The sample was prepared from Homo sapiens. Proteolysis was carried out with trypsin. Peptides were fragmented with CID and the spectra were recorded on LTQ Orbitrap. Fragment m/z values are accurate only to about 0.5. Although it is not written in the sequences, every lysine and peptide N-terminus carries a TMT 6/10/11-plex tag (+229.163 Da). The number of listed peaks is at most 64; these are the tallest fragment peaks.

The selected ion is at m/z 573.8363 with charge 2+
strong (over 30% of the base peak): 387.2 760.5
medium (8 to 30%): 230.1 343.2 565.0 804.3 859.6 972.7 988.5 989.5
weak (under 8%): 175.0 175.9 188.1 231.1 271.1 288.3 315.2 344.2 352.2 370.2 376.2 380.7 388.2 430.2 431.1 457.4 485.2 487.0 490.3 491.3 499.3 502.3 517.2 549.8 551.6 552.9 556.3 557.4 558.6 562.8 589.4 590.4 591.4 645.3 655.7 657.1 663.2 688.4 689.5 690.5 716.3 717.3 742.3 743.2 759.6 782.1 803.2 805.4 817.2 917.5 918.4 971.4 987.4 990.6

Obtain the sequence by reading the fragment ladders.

Given a precursor m/z of 573.8363 and a charge of 2+, the neutral mass equals 1145.658 Da.

The y ions, taken from the C-terminus, build up from water plus a proton (19.018):
y1 175.0: +156.0 = R
y3 387.2: +212.2 = tentatively D + P, or L/I + V, order unknown
y? 717.3: +330.1 = unidentified residues
y? 804.3: +87.0 = S
From the last y ion up to MH+: 342.4 = L/I with the terminal +229.16

b series, read from the N-terminus, beginning at a proton (1.007):
b1 343.2: +342.2 = L/I with the terminal +229.16
b2 430.2: +87.0 = S
b3 517.2: +87.0 = S
b4 645.3: +128.1 = Q
b5 760.5: +115.2 = D
b6 859.6: +99.1 = V
b7 972.7: +113.1 = L/I
Gap between the last b ion and the whole peptide (MH+, less water): 156.0 = R

The matching sequence is LSSQDVLR, which has a calculated mass of 1145.661 Da. These steps cannot tell L from I.

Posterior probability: 0.99
Marked peaks: y1+ (175.0), y2-NH3+ (271.1), a1+ (315.2), b1+ (343.2), y3+ (387.2), y3+ isotope (388.2), b2+ (430.2), b2+ isotope (431.1), b3+ (517.2), p-H2O++ (565.0), b4+ (645.3), y6+ (717.3), b5+ (760.5), y7+ (804.3), y7+ isotope (805.4), b6+ (859.6), b7+ (972.7)